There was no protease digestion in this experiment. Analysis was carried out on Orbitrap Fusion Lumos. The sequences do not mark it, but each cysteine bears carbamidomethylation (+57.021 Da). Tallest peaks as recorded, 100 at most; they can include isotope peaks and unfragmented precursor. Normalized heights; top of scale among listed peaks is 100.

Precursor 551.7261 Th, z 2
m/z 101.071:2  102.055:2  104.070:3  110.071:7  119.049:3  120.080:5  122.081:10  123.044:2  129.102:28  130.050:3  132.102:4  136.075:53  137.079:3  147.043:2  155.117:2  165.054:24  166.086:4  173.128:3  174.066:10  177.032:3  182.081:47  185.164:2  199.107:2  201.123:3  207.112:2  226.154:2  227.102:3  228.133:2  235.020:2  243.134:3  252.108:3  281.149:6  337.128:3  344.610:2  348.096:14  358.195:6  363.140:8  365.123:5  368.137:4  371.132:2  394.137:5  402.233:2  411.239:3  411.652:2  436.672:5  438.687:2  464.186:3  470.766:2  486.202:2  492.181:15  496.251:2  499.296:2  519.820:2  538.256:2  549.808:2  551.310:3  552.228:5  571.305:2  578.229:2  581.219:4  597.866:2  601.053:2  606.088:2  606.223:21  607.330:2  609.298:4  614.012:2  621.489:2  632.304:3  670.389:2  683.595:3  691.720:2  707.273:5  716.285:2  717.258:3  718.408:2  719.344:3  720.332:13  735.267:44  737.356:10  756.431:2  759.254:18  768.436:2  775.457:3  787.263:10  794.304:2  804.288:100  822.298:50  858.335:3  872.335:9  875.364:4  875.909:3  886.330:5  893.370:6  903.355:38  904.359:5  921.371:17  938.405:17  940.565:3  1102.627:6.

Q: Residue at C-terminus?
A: Tyrosine (Y)

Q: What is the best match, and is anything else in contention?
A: [Gln->pyro-Glu]-QNHENESVY
ID confidence: confident

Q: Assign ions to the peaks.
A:
- Q immonium, 101.071
- E immonium, 102.055
- H immonium, 110.071
- Y immonium, 136.075
- Y immonium M+1, 137.079
- y1, 182.081
- int NH, 252.108
- y2, 281.149
- b3, 363.140
- b6++, 368.137
- b7++, 411.652
- a4, 464.186
- b4, 492.181
- a5, 578.229
- b5, 606.223
- a6, 707.273
- b6-H2O, 717.258
- b6, 735.267
- a7, 794.304
- b7-H2O, 804.288
- b7, 822.298
- a8, 893.370
- b8-H2O, 903.355
- b8-H2O M+1, 904.359
- b8, 921.371

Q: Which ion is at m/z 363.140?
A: The identity of the m/z 363.140 peak is b3: the first 3 residues (QNH), charge 1+.

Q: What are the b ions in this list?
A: b3, b4, b5, b6, b7 and b8.

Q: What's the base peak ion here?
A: m/z 804.288 is identified as b7-H2O, representing the first 7 residues (QNHENES), charge 1+ after loss of water.